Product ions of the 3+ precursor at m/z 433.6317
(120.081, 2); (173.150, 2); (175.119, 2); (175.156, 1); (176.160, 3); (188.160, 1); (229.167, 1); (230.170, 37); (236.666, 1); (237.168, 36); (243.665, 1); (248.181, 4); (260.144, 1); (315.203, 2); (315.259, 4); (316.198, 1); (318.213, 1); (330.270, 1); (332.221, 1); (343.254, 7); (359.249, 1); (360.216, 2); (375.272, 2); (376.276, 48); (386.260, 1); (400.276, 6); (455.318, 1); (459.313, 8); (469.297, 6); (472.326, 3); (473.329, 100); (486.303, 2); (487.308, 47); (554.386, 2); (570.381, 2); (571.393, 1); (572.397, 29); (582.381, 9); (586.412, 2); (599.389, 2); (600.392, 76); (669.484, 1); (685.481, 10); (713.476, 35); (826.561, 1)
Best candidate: [TMT6plex]-IGSLLLPK[TMT6plex]
Chance of being right: 0.99
Elemental formula: C56[13C]8H113N11[15N]2O14 | Calculated monoisotopic mass: 1297.8739 Da | Bond coverage: 7 of 7 | Residues the ladder does not order: none
Peak annotations: 230.170 (intact tag); 237.168 (y2++); 315.259 (a1); 343.254 (b1); 359.249 (y1-NH3); 376.276 (y1); 400.276 (b2); 455.318 (y2-H2O); 459.313 (a3); 469.297 (b3-H2O); 473.329 (y2); 487.308 (b3); 572.397 (a4); 582.381 (b4-H2O); 586.412 (y3); 600.392 (b4); 685.481 (a5); 713.476 (b5); 826.561 (b6)

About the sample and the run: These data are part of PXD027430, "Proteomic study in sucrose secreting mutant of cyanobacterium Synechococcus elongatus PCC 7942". Organism: Synechococcus elongatus PCC 7942 = FACHB-805. Sample conditions: strain: PCC 7942. The enzyme used for digestion was trypsin. The instrument used was Q Exactive HF.